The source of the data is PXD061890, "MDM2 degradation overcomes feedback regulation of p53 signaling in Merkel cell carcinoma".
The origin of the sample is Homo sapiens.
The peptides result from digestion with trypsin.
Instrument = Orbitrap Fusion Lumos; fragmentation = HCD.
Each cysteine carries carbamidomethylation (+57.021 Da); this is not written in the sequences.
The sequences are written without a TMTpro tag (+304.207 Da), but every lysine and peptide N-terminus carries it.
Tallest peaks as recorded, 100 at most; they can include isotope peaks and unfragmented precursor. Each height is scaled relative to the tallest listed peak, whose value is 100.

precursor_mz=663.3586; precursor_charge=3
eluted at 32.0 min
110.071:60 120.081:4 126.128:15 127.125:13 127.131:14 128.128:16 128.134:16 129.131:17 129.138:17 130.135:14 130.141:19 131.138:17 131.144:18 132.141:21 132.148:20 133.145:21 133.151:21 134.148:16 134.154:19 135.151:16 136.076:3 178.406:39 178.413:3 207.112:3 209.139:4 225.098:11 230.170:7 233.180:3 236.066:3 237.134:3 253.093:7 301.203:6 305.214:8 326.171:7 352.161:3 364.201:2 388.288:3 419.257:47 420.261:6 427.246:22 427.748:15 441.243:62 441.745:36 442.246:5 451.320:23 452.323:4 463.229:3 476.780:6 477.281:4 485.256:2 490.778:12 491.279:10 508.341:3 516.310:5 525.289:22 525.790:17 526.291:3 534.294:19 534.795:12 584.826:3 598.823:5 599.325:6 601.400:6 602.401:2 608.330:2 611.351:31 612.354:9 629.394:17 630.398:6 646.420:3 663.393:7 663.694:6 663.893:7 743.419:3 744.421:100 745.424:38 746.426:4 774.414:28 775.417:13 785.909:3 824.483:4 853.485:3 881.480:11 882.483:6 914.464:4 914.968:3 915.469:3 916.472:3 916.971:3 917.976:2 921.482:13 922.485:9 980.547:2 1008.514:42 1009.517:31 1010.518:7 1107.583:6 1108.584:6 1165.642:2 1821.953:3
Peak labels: 451.320 [y(1) +K] | 611.351 [y(2) +C] | 774.414 [y(3) +Y] | 921.482 [y(4) +F] | 1008.514 [y(5) +S] | 1107.583 [y(6) +V] | 419.257 [b(1) +N] | 516.310 [b(2) +P] | 629.394 [b(3) +I] | 744.421 [b(4) +D] | 881.480 [b(5) +H] | 441.243 [b(5)(2+)] | 980.547 [b(6) +V] | 490.778 [b(6)(2+)] | 534.294 [b(7)(2+) +S] | 525.289 [b(7)-H2O(2+)] | 598.823 [b(8)-H2O(2+)] | 601.400 [a(3)] | 853.485 [a(5)] | 209.139 [int. HV-CO] | 225.098 [int. DH-CO] | 237.134 [int. HV] | 253.093 [int. DH] | 326.171 [int. PID] | 352.161 [int. DHV] | 463.229 [int. PIDH] | 110.071 [Imm-H] | 120.081 [Imm-F] | 136.076 [Imm-Y] | 305.214 [whole tag] | 126.128 [reporter ion] | 127.125 [reporter ion] | 127.131 [reporter ion] | 128.128 [reporter ion] | 128.134 [reporter ion] | 129.131 [reporter ion] | 129.138 [reporter ion] | 130.135 [reporter ion] | 130.141 [reporter ion] | 131.138 [reporter ion] | 131.144 [reporter ion] | 132.141 [reporter ion] | 132.148 [reporter ion] | 133.145 [reporter ion] | 133.151 [reporter ion] | 134.148 [reporter ion] | 134.154 [reporter ion] | 135.151 [reporter ion] | 420.261 [b(1) M+1] | 441.745 [b(5)(2+) M+1] | 442.246 [b(5)(2+) M+2] | 452.323 [y(1) M+1] | 491.279 [b(6)(2+) M+1] | 525.790 [b(7)-H2O(2+) M+1] | 526.291 [b(7)-H2O(2+) M+2] | 534.795 [b(7)(2+) M+1] | 599.325 [b(8)-H2O(2+) M+1] | 602.401 [a(3) M+1] | 612.354 [y(2) M+1] | 630.398 [b(3) M+1] | 745.424 [b(4) M+1] | 746.426 [b(4) M+2] | 775.417 [y(3) M+1] | 882.483 [b(5) M+1] | 922.485 [y(4) M+1] | 1009.517 [y(5) M+1] | 1010.518 [y(5) M+2] | 1108.584 [y(6) M+1]
Best candidate: NPIDHVSFYCK (0.99)
Modifications: only the fixed ones | Calculated monoisotopic mass: 1987.0483 Da | Share of listed intensity explained: 86% | Bonds covered: 10 of 10 | Species: Homo sapiens | Stretches of unproven order: none